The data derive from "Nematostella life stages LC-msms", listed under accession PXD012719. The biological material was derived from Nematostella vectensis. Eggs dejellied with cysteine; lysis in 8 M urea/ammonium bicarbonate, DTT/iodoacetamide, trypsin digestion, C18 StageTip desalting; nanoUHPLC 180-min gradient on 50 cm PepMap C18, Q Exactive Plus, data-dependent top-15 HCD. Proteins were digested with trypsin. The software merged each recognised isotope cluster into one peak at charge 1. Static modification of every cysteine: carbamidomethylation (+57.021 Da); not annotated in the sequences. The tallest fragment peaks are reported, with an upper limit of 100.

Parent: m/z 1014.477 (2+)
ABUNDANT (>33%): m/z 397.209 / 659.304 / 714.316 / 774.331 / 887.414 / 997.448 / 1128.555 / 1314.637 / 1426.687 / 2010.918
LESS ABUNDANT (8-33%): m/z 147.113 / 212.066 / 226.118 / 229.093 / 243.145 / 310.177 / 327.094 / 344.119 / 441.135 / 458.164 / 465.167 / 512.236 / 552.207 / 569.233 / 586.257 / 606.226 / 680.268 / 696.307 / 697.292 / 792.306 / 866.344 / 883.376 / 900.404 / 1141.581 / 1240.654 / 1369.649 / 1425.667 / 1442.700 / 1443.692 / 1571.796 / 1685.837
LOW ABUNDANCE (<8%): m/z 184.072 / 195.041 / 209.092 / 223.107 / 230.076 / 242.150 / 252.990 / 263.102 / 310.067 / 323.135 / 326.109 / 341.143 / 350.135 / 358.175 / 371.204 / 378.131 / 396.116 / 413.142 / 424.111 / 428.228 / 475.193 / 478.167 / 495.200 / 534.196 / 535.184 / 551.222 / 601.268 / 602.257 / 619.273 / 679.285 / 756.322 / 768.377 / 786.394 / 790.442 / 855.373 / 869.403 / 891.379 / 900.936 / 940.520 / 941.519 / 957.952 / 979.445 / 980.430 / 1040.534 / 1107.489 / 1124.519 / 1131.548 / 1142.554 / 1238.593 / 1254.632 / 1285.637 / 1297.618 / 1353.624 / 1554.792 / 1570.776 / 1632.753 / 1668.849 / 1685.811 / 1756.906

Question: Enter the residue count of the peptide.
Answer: The peptide has 16 residues.

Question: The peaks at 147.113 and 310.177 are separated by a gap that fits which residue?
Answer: The distance between the peaks is 163.064, which fits the residue mass of tyrosine (Y), 163.063.

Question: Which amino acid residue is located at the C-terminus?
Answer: Lysine, K.

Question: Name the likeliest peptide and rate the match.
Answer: NNDNKQWLQLDFDSYK
Posterior probability: 99%
Other candidates: nothing close

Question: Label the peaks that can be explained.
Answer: 147.113 (y1+ +K); 310.177 (y2+ +Y); 397.209 (y3+ +S); 512.236 (y4+ +D); 659.304 (y5+ +F); 774.331 (y6+ +D); 887.414 (y7+ +L); 1128.555 (y9+ +LQ); 1314.637 (y10+ +W); 1442.700 (y11+ +Q); 229.093 (b2+ +NN); 344.119 (b3+ +D); 458.164 (b4+ +N); 586.257 (b5+ +K); 714.316 (b6+ +Q); 900.404 (b7+ +W); 1254.632 (b10+ +LQL); 1369.649 (b11+ +D); 756.322 (y6-H2O+); 869.403 (y7-H2O+); 1297.618 (y10-NH3+); 1425.667 (y11-NH3+); 212.066 (b2-NH3+); 326.109 (b3-H2O+); 327.094 (b3-NH3+); 441.135 (b4-NH3+); 569.233 (b5-NH3+); 696.307 (b6-H2O+); 697.292 (b6-NH3+); 883.376 (b7-NH3+); 1124.519 (b9-NH3+); 230.076 (internal ND); 242.150 (internal LQ); 243.145 (internal NK); 263.102 (internal DF); 350.135 (internal FDS); 358.175 (internal DNK); 371.204 (internal NKQ); 378.131 (internal DFD); 428.228 (internal QWL)

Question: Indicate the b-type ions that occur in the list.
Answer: b2, b3, b4, b5, b6, b7, b10 and b11.

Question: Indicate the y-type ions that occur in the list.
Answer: y1, y2, y3, y4, y5, y6, y7, y9, y10 and y11.